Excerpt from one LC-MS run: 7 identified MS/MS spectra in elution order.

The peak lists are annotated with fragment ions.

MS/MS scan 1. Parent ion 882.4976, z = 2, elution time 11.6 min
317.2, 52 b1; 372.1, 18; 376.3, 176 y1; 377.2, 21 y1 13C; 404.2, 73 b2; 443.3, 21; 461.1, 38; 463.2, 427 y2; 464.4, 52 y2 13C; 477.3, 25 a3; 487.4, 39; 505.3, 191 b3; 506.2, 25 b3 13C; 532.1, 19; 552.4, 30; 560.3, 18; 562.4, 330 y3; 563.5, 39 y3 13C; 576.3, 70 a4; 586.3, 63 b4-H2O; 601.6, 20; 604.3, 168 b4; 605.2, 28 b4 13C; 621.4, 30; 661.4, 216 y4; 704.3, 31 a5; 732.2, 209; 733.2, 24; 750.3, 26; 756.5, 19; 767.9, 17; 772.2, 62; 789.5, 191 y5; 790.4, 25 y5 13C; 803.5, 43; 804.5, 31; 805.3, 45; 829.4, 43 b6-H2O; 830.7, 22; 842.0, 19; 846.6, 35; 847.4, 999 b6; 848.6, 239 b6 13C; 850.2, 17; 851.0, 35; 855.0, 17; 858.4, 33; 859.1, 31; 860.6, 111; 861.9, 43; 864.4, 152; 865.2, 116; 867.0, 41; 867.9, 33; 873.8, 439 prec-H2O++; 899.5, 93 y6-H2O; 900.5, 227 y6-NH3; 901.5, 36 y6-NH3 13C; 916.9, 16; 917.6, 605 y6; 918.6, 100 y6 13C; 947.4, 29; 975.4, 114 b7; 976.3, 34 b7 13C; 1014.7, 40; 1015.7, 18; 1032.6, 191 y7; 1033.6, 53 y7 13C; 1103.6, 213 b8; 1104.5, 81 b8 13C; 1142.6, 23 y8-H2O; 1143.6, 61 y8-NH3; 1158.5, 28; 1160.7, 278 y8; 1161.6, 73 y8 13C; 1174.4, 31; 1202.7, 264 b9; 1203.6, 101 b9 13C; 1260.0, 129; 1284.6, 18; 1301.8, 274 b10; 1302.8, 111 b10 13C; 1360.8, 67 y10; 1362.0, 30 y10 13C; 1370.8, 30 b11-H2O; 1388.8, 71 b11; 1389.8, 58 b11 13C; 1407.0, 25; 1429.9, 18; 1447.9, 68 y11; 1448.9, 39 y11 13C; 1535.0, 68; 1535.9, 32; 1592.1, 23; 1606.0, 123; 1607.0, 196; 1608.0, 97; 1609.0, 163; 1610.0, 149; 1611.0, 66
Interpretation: [TMT6plex]-SSTVQDQQVVSK[TMT6plex]
Certainty: high

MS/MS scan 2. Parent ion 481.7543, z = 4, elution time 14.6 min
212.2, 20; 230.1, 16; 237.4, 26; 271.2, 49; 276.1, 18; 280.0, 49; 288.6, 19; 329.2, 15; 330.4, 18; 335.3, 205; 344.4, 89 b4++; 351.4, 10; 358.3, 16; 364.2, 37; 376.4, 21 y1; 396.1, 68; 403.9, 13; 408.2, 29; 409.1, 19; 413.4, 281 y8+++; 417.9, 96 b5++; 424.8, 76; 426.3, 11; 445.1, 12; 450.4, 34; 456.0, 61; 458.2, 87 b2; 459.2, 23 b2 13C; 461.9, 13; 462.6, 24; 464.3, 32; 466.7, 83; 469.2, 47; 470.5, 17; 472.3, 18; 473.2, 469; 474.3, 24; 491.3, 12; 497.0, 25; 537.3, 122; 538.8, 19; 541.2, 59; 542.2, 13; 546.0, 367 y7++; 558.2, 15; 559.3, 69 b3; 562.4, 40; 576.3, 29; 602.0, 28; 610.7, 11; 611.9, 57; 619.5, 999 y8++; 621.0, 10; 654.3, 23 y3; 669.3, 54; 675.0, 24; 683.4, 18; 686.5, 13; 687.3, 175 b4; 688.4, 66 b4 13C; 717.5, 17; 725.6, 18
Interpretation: [TMT6plex]-VETQFQNGHYDK[TMT6plex]
Certainty: high

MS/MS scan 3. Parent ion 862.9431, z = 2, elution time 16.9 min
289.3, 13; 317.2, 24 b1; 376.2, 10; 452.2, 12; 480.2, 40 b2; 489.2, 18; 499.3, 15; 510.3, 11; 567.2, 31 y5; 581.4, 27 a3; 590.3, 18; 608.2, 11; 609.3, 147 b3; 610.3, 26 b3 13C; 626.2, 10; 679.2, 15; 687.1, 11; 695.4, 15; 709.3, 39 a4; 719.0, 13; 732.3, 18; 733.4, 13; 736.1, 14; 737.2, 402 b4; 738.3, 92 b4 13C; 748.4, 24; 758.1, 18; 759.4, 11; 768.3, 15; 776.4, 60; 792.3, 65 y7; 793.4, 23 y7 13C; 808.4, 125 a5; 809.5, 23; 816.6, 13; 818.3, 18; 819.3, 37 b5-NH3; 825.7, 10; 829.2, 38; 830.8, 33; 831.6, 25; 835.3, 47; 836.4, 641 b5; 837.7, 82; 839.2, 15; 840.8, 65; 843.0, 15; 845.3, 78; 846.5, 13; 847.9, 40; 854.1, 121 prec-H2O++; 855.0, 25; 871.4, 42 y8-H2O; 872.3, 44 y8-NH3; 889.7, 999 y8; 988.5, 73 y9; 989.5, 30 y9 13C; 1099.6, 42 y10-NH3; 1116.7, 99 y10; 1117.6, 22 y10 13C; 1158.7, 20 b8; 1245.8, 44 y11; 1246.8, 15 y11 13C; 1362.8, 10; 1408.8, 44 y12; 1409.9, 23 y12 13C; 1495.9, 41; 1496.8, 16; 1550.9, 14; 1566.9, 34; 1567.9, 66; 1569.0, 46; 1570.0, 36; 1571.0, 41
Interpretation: [TMT6plex]-SYEQVPPQGFTSR
Certainty: high

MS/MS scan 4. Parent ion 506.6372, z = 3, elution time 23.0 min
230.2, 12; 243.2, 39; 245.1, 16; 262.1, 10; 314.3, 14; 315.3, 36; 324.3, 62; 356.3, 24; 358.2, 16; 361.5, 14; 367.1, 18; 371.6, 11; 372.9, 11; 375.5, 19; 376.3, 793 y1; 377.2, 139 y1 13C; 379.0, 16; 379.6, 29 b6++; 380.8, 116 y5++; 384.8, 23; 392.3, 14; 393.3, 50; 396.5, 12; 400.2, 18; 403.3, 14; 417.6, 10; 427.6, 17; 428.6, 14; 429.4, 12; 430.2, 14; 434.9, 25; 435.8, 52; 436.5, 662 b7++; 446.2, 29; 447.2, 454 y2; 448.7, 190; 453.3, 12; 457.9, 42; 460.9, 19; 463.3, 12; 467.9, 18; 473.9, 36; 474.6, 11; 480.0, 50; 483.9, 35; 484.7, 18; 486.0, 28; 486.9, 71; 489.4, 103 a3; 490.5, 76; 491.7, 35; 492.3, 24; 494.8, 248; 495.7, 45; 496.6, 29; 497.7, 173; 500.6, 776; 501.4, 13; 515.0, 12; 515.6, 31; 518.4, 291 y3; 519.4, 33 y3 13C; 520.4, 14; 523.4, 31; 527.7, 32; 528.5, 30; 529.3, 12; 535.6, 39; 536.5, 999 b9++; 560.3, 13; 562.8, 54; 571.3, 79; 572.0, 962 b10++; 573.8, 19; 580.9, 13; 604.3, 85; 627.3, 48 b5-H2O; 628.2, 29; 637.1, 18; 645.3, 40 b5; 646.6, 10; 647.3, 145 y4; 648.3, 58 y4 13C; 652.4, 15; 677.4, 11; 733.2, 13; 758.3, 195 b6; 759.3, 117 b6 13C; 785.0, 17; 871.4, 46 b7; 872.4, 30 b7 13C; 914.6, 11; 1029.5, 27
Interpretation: [TMT6plex]-AESGALIEAAK[TMT6plex]
Certainty: high

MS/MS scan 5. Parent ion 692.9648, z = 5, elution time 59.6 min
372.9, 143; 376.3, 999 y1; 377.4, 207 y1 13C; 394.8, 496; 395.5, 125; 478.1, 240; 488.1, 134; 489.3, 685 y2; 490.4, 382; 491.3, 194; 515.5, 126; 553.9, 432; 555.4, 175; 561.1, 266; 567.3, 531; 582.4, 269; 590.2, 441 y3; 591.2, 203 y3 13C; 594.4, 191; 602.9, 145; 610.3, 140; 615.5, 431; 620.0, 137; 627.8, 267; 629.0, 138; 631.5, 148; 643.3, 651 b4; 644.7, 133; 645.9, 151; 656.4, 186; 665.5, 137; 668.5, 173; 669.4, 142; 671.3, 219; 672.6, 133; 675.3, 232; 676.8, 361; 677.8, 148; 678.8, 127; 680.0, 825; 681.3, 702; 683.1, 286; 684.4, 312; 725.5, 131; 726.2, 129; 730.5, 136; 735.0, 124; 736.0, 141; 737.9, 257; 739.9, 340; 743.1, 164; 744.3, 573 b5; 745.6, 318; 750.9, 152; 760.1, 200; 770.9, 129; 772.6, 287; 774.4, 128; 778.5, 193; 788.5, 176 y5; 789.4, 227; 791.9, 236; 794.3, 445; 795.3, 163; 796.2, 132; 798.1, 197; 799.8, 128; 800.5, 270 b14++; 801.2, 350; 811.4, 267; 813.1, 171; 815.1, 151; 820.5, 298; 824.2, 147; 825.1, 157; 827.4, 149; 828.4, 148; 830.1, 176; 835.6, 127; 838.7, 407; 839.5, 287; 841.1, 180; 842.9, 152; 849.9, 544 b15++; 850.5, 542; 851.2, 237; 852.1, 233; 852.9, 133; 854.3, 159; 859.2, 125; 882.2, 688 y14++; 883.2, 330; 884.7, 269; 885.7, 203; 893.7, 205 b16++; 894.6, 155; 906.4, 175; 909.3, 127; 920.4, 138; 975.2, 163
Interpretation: [TMT6plex]-QVSVTNDGSQLGALVSPEC[Carbamidomethyl]GDLSEPTTLK[TMT6plex]
Certainty: fairly high

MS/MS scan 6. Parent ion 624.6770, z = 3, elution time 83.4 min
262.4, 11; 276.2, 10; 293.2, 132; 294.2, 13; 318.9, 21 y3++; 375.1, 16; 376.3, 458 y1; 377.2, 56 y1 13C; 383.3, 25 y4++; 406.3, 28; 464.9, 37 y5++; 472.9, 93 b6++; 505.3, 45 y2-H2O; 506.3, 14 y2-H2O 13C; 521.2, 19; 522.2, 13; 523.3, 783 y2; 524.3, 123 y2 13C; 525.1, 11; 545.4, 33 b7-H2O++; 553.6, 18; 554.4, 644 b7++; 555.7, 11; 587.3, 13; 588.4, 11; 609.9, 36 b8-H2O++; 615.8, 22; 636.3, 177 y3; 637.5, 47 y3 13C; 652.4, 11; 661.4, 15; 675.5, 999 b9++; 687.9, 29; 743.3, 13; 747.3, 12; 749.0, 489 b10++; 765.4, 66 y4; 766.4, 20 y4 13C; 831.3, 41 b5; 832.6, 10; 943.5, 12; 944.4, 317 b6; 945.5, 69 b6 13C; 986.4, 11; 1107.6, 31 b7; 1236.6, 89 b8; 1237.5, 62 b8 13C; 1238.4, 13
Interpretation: [TMT6plex]-DLEEDLYELFK[TMT6plex]
Certainty: high

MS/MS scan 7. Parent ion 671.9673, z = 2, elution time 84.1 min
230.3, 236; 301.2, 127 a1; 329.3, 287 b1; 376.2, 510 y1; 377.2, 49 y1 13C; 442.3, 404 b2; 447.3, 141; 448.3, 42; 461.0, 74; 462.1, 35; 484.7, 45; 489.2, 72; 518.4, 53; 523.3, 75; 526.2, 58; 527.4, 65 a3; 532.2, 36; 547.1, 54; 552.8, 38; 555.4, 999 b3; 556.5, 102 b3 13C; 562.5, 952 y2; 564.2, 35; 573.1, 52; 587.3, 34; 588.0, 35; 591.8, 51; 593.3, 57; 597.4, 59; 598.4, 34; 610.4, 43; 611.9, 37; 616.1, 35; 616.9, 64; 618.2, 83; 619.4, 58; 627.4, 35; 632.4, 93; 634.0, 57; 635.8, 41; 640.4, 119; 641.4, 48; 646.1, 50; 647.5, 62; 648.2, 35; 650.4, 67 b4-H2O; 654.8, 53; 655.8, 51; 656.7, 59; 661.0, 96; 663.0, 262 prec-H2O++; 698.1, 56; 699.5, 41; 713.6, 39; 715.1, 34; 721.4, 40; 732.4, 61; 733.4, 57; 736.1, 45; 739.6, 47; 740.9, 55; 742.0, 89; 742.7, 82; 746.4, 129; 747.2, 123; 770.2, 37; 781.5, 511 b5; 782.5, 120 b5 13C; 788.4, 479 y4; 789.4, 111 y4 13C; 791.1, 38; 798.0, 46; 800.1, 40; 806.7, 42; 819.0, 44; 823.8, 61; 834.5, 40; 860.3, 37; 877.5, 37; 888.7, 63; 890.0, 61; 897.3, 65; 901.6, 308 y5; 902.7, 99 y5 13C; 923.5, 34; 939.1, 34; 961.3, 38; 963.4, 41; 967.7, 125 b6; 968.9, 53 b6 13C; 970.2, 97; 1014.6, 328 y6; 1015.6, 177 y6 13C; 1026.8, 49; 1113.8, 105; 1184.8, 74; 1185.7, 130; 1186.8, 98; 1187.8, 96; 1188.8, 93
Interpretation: [TMT6plex]-VLLLLWK[TMT6plex]
Certainty: fairly high

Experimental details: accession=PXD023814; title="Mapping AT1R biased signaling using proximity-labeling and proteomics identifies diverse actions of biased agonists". The sample under study is from Homo sapiens. Doxycycline-induced AT1R-APEX cells, biotin-phenol/H2O2 labeling, TCA precipitation, streptavidin enrichment, LysC/trypsin on-bead digestion, SL-TMT labeling and pooling, Sep-Pak C18; Orbitrap Fusion / Fusion Lumos LC-MS/MS. Experimental condition: material: cells (streptavidin-enriched proximity-labeled proteins); genotype: doxycycline-inducible AT1R-APEX overexpression; extract: biotin-streptavidin enrichment; method: TMT multiplexed labeling, Orbitrap. Digestion was done with trypsin. Fragmentation = CID. The fragment scans are low resolution (about ±0.5 m/z).